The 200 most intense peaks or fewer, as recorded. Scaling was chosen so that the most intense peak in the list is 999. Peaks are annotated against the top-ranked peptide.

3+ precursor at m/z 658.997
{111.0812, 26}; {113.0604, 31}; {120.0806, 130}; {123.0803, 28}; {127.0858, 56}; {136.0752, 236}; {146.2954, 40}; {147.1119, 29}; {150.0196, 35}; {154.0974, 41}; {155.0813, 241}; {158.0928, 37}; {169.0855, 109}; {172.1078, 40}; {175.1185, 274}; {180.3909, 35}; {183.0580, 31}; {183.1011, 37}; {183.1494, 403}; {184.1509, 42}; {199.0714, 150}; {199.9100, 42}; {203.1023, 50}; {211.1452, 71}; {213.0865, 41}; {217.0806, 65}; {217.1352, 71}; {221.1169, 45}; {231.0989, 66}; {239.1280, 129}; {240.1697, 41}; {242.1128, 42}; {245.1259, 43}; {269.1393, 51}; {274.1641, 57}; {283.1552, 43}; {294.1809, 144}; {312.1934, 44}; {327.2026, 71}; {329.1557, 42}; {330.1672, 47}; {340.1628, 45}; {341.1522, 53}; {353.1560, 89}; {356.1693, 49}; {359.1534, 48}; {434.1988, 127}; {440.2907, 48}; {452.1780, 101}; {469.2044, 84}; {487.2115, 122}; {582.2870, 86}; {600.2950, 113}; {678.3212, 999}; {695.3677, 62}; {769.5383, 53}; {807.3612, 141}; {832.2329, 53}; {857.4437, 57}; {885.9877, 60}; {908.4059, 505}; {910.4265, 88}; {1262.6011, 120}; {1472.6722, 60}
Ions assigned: immonium F 120.0806 | int(GP-CO) 127.0858 | int(GP) 155.0813 | y1-NH3 158.0928 | a2 172.1078 | y1 175.1185 | int(PI-CO) 183.1494 | int(PI-CO) isotope 184.1509 | int(SE-H2O) 199.0714 | int(TE-CO) 203.1023 | int(PI) 211.1452 | int(TE-H2O) 213.0865 | int(SE) 217.0806 | int(PF-CO) 217.1352 | int(TE) 231.0989 | int(SGP) 242.1128 | int(PF) 245.1259 | int(PIT-H2O) 294.1809 | int(PIT) 312.1934 | y3-H2O 329.1557 | int(SEI) 330.1672 | b4-H2O 340.1628 | b4-NH3 341.1522 | int(AASE) 359.1534 | y4 434.1988 | b5-H2O 469.2044 | b5 487.2115 | b6-H2O 582.2870 | b6 600.2950 | y6 678.3212 | b7-H2O 695.3677 | y7 807.3612 | b9 857.4437 | y8 908.4059 | y12 1262.6011
Suggested sequence: QAASEILSGPITEPFSGDR
ID confidence: 0.99
Modifications: none; Bond coverage: 9 of 18; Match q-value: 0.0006; Residues the ladder does not order: Q1-E5, S8-G9, P10-I11, P14-F15, S16-D18

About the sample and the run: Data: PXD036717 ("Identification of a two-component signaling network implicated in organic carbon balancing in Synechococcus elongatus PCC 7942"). organism=Synechococcus elongatus PCC 7942 = FACHB-805. Conditions of this sample: strain: PCC 7942; material: cells; genotype: sucrose export strain (CscB-SPS); extract: streptavidin-enriched biotinylated proteins; comparison: RpaA-APEX2 bait versus parent strain without fusion. Protein digestion was performed with trypsin. MS instrument: Q Exactive. Fragments with a clear isotope pattern were recalculated as singly charged ions.